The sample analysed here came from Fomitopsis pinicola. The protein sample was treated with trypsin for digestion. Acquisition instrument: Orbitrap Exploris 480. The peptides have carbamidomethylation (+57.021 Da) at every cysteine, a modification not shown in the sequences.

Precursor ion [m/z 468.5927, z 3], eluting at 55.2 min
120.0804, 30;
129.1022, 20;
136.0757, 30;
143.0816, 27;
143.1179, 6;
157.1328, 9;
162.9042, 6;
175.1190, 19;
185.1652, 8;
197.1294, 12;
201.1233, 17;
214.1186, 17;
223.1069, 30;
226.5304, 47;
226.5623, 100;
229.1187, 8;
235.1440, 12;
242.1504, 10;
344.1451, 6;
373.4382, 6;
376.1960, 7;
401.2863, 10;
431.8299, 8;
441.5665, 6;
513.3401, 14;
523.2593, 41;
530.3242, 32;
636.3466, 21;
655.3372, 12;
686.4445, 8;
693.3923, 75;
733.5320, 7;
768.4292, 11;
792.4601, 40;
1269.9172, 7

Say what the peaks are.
{"120.0804": "imm. F", "175.1190": "y1+", "201.1233": "a2+", "229.1187": "b2+", "376.1960": "y3+", "523.2593": "y4+", "636.3466": "y5+", "655.3372": "b6+", "768.4292": "b7+"}

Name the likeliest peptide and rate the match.
DIKPSNILFNSR, 0.99

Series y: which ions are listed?
y1, y3, y4 and y5.

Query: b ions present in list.
b2, b6 and b7.

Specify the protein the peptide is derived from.
Protein kinase domain-containing protein (FOMPIDRAFT_1039674, S8EM92, Fomitopsis schrenkii), residues 248 to 259.